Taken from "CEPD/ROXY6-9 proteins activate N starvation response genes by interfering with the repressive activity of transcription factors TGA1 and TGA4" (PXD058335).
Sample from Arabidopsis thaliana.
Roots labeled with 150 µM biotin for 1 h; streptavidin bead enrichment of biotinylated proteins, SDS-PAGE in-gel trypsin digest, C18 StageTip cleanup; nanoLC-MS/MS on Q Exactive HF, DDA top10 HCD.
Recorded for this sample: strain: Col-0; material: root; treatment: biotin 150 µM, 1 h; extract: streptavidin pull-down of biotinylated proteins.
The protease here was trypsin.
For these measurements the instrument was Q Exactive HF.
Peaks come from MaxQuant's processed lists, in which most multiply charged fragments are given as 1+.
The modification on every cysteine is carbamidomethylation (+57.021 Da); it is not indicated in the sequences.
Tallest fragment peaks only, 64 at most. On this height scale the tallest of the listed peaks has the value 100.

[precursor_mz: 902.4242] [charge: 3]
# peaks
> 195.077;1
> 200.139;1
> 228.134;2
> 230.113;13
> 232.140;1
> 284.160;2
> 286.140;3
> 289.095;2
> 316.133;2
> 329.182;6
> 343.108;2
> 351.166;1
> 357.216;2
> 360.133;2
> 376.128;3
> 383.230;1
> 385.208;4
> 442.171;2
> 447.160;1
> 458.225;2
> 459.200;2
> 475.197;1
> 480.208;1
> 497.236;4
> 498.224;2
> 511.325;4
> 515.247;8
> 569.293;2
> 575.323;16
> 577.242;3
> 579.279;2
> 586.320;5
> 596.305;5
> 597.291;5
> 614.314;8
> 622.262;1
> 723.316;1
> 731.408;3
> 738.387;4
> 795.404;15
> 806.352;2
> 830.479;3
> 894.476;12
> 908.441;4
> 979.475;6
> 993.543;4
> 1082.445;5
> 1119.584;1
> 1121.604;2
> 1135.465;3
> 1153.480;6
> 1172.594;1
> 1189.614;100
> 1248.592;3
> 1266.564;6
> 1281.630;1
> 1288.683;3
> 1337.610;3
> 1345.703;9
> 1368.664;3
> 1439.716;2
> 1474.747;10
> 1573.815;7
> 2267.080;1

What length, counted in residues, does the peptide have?
24 amino acid residues.

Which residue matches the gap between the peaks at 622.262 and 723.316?
Gap of 101.054 observed, consistent with residue mass 101.048 for threonine (T).

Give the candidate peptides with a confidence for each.
QACVYTTEEAIASCQVVGYPAM[+15.9949]IK (99%)

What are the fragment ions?
575.323 y5
795.404 y7
894.476 y8
1153.480 b10
1266.564 b11
1082.445 b9
993.543 y9
511.325 y5-CH4SO
738.387 y6
385.208 internal EAIA
731.408 y7-CH4SO
1135.465 b10-H2O
830.479 y8-CH4SO
1368.664 y12
1337.610 b12
376.128 internal SCQ
442.171 b4-NH3
1121.604 y10
1439.716 y13
459.200 b4
806.352 b7-H2O
316.133 internal PAM[+15.9949]
343.108 b3-NH3
360.133 b3
622.262 b5
1281.630 y11
475.197 internal SCQV
723.316 b6

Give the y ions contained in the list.
y5, y6, y7, y8, y9, y10, y11, y12 and y13.

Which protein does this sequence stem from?
Acetyl-CoA carboxylase 1 (ACC1, Q38970), residues 202 to 225 (shared; other genes: 3).

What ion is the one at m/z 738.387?
The peak at m/z 738.387 is y6: the last 6 residues (YPAMIK), charge 1+.